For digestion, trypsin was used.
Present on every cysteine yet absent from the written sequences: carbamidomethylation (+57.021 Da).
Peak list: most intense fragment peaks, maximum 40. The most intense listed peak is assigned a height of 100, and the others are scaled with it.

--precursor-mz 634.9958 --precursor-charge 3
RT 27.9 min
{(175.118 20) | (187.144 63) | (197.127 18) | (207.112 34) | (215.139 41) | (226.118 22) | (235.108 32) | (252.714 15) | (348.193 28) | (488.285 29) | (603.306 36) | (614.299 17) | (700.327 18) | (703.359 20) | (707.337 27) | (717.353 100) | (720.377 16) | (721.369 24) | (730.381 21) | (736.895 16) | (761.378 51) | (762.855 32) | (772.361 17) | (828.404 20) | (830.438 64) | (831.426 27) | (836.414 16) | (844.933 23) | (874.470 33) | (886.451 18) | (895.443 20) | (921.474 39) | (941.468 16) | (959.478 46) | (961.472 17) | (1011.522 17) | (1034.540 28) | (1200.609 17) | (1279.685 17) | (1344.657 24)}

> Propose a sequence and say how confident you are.
ITTDKGSLQELNDNNLK
ID confidence: high
Lower-ranked matches: none in contention

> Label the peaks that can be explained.
y6 (717.353), y7 (830.438), a2 (187.144), y8 (959.478), b2 (215.139), y5 (603.306), y4 (488.285), y12 (1344.657), y15++ (844.933), b7 (703.359), y16++ (895.443), y16-H2O++ (886.451), y6-NH3 (700.327), b2-H2O (197.127), y10 (1200.609), y13++ (736.895), y8-H2O (941.468), y15-NH3++ (836.414)

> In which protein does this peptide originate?
Exocyst complex component SEC8 (SEC8, P32855), residues 135 to 151.

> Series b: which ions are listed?
b2 and b7.

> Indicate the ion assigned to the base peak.
The ion at m/z 717.353 is y6, corresponding to the last 6 residues (NDNNLK), charge 1+.

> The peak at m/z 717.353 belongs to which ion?
Ion: y6. m/z: 717.353. Corresponds to the last 6 residues (NDNNLK), charge 1+.